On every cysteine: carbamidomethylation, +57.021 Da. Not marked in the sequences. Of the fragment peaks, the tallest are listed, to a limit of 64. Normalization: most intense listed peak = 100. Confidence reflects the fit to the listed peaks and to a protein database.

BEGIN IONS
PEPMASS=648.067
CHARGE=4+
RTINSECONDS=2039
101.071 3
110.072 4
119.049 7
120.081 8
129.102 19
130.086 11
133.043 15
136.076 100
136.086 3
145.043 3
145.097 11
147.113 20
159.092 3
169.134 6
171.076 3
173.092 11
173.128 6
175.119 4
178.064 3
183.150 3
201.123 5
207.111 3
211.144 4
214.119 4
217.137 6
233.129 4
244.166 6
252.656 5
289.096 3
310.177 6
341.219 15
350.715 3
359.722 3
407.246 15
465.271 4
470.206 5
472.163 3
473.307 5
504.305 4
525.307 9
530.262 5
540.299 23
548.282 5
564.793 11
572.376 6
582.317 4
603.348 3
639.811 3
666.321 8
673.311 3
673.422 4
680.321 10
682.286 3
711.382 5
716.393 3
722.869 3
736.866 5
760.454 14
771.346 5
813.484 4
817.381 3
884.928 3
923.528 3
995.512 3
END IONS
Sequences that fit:
  TAGPTDKQETCSVGAYYSTVNVIK (good, 90%)
Modified residues: only the fixed ones | Formula: C111H177N29O40S | Monoisotopic mass: 2588.2428 Da | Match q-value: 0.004 | Protein match: ferroxidase (cp, A0A1S3KL83) | Residues: 918-941 | Taxon: Salmo salar | Precursor neutral mass: 2588.239 Da
Ion assignments: 136.08 [imm(Y)]; 147.11 [y1]; 129.10 [y1-H2O]; 133.04 [imm(C(cam))]; 760.45 [y7]; 145.10 [a2]; 173.09 [b2]; 130.09 [y1-NH3]; 572.38 [y5]; 473.31 [y4]; 673.42 [y6]; 101.07 [imm(Q)]

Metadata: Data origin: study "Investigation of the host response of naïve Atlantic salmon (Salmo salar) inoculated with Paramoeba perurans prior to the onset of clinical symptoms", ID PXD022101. The sample under study is from Salmo salar. Recorded for this sample: material: blood serum. The protease used was trypsin. Instrument and fragmentation method: Q Exactive, HCD.